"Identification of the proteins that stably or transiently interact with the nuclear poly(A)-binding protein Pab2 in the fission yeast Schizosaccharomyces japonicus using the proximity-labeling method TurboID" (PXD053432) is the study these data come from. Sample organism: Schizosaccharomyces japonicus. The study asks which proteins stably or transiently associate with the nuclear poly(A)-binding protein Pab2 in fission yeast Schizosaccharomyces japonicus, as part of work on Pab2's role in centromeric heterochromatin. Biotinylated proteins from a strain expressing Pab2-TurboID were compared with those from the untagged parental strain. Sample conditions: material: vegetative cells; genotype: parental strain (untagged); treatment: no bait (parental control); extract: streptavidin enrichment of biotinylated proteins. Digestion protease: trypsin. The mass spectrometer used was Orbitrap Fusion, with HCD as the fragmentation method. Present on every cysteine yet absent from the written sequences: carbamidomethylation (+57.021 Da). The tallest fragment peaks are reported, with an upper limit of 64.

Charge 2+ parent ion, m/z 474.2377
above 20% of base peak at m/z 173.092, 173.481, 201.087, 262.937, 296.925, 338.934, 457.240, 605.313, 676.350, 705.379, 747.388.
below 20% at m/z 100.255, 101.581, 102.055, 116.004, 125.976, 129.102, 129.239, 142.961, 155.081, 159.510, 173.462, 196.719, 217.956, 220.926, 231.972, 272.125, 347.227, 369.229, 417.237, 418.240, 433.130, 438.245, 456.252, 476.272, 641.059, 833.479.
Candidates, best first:
1. AEAAEESLK (prob. 99%)
Molecular formula: C39H66N10O17
Calculated mass: 946.4607 Da
Mass error: +0.1 ppm
Explained intensity: 47%
Backbone bonds with an ion: 5 of 8
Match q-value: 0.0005
From protein: Tropomyosin (cdc8, B6K811)
Residues: 22-30
Observed mass: 946.461 Da
Annotated peaks:
mz,ion
102.055,Imm-E
129.102,y(1)-H2O
173.092,a(2)
201.087,b(2)
272.125,b(3)
347.227,y(3)
476.272,y(4)
605.313,y(5)
676.350,y(6)
747.388,y(7)